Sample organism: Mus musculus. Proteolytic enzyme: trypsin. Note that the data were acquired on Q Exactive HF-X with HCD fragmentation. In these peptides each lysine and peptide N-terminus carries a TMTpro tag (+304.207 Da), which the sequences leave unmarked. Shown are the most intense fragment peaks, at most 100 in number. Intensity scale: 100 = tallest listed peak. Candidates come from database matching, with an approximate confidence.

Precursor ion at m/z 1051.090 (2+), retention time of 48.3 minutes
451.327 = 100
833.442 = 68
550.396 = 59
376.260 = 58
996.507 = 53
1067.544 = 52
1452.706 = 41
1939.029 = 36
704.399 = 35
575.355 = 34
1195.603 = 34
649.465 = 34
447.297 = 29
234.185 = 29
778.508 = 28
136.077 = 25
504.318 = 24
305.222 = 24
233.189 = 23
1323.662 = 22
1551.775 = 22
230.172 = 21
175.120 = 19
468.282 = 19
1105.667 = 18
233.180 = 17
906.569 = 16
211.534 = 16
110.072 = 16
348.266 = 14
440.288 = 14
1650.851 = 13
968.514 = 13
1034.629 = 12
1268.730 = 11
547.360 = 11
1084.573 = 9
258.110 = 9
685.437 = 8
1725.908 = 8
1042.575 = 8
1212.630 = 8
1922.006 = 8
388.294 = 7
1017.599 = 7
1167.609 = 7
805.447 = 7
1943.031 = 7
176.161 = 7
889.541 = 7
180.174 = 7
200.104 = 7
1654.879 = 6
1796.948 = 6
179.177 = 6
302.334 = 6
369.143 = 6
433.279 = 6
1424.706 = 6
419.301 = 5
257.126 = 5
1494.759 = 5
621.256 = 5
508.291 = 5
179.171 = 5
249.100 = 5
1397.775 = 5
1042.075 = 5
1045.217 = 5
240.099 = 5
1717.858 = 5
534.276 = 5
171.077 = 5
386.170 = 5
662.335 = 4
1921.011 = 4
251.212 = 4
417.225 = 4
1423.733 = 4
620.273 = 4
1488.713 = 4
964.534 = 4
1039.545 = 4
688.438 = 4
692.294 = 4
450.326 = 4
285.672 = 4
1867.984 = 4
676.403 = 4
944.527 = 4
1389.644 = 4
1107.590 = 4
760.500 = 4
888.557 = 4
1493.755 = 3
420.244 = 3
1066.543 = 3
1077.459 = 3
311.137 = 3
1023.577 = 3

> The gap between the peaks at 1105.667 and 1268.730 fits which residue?
The gap is 163.063, which matches tyrosine (Y), residue mass 163.063.

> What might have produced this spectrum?
AAGAEEYAQQEVVK
Match probability: 99%

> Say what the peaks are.
451.33 -> y(1), 550.40 -> y(2), 649.47 -> y(3), 778.51 -> y(4), 906.57 -> y(5), 1034.63 -> y(6), 1105.67 -> y(7), 1268.73 -> y(8), 1397.78 -> y(9), 1654.88 -> y(12), 1725.91 -> y(13), 376.26 -> b(1), 447.30 -> b(2), 504.32 -> b(3), 575.36 -> b(4), 704.40 -> b(5), 833.44 -> b(6), 996.51 -> b(7), 1067.54 -> b(8), 1195.60 -> b(9), 1323.66 -> b(10), 1452.71 -> b(11), 1551.78 -> b(12), 1650.85 -> b(13), 760.50 -> y(4)-H2O, 888.56 -> y(5)-H2O, 889.54 -> y(5)-NH3, 1017.60 -> y(6)-NH3, 419.30 -> a(2), 547.36 -> a(4), 676.40 -> a(5), 805.45 -> a(6), 968.51 -> a(7), 1039.55 -> a(8), 1167.61 -> a(9), 1424.71 -> a(11), 1042.08 -> parent-H2O^2, 1042.58 -> parent-NH3^2, 200.10 -> int. AQ, 240.10 -> int. QE-H2O, 257.13 -> int. QQ, 258.11 -> int. QE, 386.17 -> int. QQE, 136.08 -> Y immonium

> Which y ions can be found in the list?
y1, y2, y3, y4, y5, y6, y7, y8, y9, y12 and y13.

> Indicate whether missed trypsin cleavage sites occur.
Count: 0.

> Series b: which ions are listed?
b1, b2, b3, b4, b5, b6, b7, b8, b9, b10, b11, b12 and b13.

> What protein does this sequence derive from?
2',3'-cyclic-nucleotide 3'-phosphodiesterase (Cnp, P16330), residues 261 to 274.